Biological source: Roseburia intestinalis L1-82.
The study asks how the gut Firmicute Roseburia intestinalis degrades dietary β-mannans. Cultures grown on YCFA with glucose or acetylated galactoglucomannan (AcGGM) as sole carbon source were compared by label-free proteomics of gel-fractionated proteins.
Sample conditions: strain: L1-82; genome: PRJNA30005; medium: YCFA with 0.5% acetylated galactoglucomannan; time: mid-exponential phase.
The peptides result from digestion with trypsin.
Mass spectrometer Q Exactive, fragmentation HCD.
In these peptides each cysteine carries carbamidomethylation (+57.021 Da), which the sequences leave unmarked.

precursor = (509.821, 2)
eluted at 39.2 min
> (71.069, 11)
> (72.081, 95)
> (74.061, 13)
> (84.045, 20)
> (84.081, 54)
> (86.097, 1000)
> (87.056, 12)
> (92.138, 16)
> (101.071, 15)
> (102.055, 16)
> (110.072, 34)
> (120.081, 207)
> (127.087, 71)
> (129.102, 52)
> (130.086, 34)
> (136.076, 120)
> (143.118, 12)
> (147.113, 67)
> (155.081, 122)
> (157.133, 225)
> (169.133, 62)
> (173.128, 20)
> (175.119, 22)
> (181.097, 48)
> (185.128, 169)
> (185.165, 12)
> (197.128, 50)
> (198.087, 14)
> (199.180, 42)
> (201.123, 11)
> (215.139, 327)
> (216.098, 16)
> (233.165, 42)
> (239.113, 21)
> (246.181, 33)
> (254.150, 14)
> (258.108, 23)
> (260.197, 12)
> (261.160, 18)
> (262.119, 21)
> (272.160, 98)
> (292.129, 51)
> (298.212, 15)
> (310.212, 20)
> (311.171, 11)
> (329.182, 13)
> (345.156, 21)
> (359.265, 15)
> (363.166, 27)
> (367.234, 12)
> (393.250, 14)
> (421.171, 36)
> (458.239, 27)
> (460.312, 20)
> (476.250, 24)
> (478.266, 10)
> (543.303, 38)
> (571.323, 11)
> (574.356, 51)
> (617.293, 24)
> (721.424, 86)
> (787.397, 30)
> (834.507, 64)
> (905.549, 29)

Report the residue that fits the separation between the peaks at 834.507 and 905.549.
For a gap of 71.042, the match is alanine (A), with residue mass 71.037.

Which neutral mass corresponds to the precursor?
1017.627 Da = 2 × (m/z − 1.00728).

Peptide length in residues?
Its length is 9 residues.

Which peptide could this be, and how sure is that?
#1 LALFNTIVK, 99%

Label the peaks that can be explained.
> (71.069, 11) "?"
> (72.081, 95) "Imm-V"
> (74.061, 13) "Imm-T"
> (84.045, 20) "?"
> (84.081, 54) "Imm-K-NH3"
> (86.097, 1000) "Imm-L/I"
> (87.056, 12) "Imm-N"
> (92.138, 16) "?"
> (101.071, 15) "?"
> (102.055, 16) "?"
> (110.072, 34) "?"
> (120.081, 207) "Imm-F"
> (127.087, 71) "?"
> (129.102, 52) "y1-H2O"
> (130.086, 34) "y1-NH3"
> (136.076, 120) "?"
> (143.118, 12) "?"
> (147.113, 67) "y1"
> (155.081, 122) "?"
> (157.133, 225) "a2"
> (169.133, 62) "?"
> (173.128, 20) "?"
> (175.119, 22) "?"
> (181.097, 48) "?"
> (185.128, 169) "b2"
> (185.165, 12) "?"
> (197.128, 50) "internal TI-H2O"
> (198.087, 14) "internal NT-H2O"
> (199.180, 42) "?"
> (201.123, 11) "?"
> (215.139, 327) "internal TI"
> (216.098, 16) "internal NT"
> (233.165, 42) "internal LF-CO"
> (239.113, 21) "?"
> (246.181, 33) "y2"
> (254.150, 14) "?"
> (258.108, 23) "?"
> (260.197, 12) "?"
> (261.160, 18) "internal LF"
> (262.119, 21) "internal FN"
> (272.160, 98) "?"
> (292.129, 51) "?"
> (298.212, 15) "b3"
> (310.212, 20) "?"
> (311.171, 11) "internal NTI-H2O"
> (329.182, 13) "internal NTI"
> (345.156, 21) "internal FNT-H2O"
> (359.265, 15) "y3"
> (363.166, 27) "internal FNT"
> (367.234, 12) "?"
> (393.250, 14) "?"
> (421.171, 36) "?"
> (458.239, 27) "?"
> (460.312, 20) "y4"
> (476.250, 24) "internal LFNT"
> (478.266, 10) "?"
> (543.303, 38) "?"
> (571.323, 11) "?"
> (574.356, 51) "y5"
> (617.293, 24) "?"
> (721.424, 86) "y6"
> (787.397, 30) "?"
> (834.507, 64) "y7"
> (905.549, 29) "y8"

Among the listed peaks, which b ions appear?
b2 and b3.

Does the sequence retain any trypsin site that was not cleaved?
No missed sites.

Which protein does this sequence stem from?
DUF2225 domain-containing protein (RIL182_02824, C7GGI5), residues 149 to 157.

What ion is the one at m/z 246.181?
The m/z 246.181 peak is y2, meaning the last 2 residues (VK), charge 1+.